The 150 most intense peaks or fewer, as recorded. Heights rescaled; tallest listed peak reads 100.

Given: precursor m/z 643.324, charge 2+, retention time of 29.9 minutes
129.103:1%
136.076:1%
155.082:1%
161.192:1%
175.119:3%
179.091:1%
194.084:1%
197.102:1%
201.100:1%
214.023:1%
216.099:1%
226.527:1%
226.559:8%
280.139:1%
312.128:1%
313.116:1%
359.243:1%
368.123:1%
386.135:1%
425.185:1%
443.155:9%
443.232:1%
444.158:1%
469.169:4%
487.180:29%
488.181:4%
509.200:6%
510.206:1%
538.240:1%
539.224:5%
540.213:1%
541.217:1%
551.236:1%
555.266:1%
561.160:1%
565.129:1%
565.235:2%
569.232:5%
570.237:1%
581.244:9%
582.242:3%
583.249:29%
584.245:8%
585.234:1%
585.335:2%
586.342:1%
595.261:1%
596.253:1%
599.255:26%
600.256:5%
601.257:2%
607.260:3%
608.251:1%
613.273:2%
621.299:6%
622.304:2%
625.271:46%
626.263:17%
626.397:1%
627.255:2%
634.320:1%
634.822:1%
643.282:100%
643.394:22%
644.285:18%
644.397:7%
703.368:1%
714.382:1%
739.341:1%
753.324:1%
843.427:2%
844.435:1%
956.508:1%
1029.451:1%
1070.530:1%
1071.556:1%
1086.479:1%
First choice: QSNIEEPEAIR
Conf.: good, 90%
Chemical formula: C53H88N16O21
Matched intensity: 4%
Protein match: Helicase C-terminal domain-containing protein (FOMPIDRAFT_1142996, S8EI76)
Residues: 905-915
Residues whose order the peaks leave open: Q1-S2, P7-E8, A9-I10
Fragment assignments: y1 (175.119), y3 (359.243), y5 (585.335), y6 (714.382), y7 (843.427), y8 (956.508), y9 (1070.530), b2 (216.099), b4 (443.232), b3-H2O (312.128), b3-NH3 (313.116), precursor-H2O 2+ (634.320), y5 isotope (586.342), precursor-H2O 2+ isotope (634.822), y7 isotope (844.435)

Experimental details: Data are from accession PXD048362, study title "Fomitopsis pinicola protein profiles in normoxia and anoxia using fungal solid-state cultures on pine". The sample was sourced from Fomitopsis pinicola. Peptides were generated by digestion with trypsin. Instrument used: Orbitrap Exploris 480.